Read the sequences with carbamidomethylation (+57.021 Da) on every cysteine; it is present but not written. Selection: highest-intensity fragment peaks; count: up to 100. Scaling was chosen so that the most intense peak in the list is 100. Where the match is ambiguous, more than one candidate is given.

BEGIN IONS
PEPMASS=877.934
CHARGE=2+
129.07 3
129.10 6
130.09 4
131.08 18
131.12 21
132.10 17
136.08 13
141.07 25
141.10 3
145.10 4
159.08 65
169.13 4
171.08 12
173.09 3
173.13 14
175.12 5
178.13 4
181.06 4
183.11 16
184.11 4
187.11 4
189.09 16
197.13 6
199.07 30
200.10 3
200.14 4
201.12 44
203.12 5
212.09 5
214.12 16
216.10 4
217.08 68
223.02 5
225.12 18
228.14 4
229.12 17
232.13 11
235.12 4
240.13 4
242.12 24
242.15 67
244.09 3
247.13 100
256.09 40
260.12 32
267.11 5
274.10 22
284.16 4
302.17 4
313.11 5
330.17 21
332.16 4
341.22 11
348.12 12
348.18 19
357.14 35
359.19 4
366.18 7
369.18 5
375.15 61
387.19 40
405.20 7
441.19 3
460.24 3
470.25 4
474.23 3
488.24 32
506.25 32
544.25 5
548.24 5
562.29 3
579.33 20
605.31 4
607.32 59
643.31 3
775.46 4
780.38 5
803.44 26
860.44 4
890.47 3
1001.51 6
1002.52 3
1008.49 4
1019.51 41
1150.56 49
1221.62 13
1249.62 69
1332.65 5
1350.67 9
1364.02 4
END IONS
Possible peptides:
  LQVEHPVSEMVTGTDL (99%)
Modifications: none; Chemical formula: C75H123N19O27S; Bond coverage: 13 of 15; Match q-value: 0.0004; Taxon: Sordaria macrospora; Order not shown by the fragments: L1-Q2, P6-V7
Peak labels: y2 (247.13) | b11 (1249.62) | int. SE (217.08) | b2 (242.15) | int. TG (159.08) | int. TGTD (375.15) | b5 (607.32) | b10 (1150.56) | int. VT (201.12) | b9 (1019.51) | int. GTD-H2O (256.09) | y4-H2O (387.19) | y5-H2O (488.24) | y5 (506.25) | int. TGT (260.12) | int. SE-H2O (199.07) | b7 (803.44) | int. TG-H2O (141.07) | int. TGT-H2O (242.12) | int. GTD (274.10) | y3-H2O (330.17) | a5 (579.33) | y3 (348.18) | b2-NH3 (225.12) | int. TG-CO (131.08) | y2-H2O (229.12) | y1 (132.10) | int. VT-H2O (183.11) | int. SE-CO (189.09) | int. VT-CO (173.13) | int. SEM (348.12) | b3 (341.22) | b12 (1350.67) | y4 (405.20) | int. VEH (366.18) | int. PV (197.13) | b9-H2O (1001.51) | int. PVSEM (544.25) | b12-H2O (1332.65) | int. EH (267.11) | int. HP (235.12) | int. VTGT (359.19) | int. QV (228.14) | y6 (605.31) | int. QV-CO (200.14) | int. VS (187.11) | int. PVS (284.16) | int. MVT (332.16) | int. PV-CO (169.13) | y12^2 (643.31) | b8 (890.47)

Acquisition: The sample was taken from Sordaria macrospora. Sample conditions: material: mycelium, biotin affinity-enriched proteins; medium: Biomalt maize medium. Proteins were proteolysed with trypsin. What were the spectra measured on? Q Exactive HF. The peak lists were processed by MaxQuant, which moves fragments of known charge to their 1+ m/z.